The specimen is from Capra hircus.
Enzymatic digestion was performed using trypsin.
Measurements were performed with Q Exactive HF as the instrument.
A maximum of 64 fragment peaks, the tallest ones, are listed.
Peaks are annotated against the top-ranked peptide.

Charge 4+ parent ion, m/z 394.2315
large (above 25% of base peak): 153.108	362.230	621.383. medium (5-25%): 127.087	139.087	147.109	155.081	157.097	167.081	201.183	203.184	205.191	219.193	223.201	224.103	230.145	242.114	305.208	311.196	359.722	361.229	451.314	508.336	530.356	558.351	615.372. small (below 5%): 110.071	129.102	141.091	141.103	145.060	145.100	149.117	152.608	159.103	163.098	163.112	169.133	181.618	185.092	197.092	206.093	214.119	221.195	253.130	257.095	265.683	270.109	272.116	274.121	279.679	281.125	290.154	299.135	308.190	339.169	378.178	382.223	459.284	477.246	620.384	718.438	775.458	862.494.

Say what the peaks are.
m/z 451.314: y1 +K(+304.21)
m/z 508.336: y2 +G
m/z 621.383: y3 +P(+15.99)
m/z 311.196: y3++
m/z 718.438: y4 +P
m/z 359.722: y4++
m/z 775.458: y5 +G
m/z 862.494: y6 +S
m/z 362.230: b1 +(+304.21)-G
m/z 459.284: b2 +P
m/z 558.351: b3 +V
m/z 615.372: b4 +G
m/z 530.356: a3
m/z 127.087: internal GP-CO
m/z 129.102: internal VG-CO
m/z 145.060: internal SG
m/z 155.081: internal GP
m/z 157.097: internal VG
m/z 167.081: internal PS-H2O
m/z 185.092: internal PS
m/z 224.103: internal GPS-H2O
m/z 242.114: internal GPS
m/z 299.135: internal GPSG
m/z 305.208: tag ion

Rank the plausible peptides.
(+304.21)-GPVGPSGPP(+15.99)GK(+304.21)
Conf.: 0.90
Alternatives: n/a

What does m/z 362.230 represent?
m/z 362.230: b1, the first residue (G), charge 1+.

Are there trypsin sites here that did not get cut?
None present.

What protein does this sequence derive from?
Collagen type III alpha 1 chain (A0A8C2PK95), residues 1141 to 1151; number of other genes with the same peptide: 1.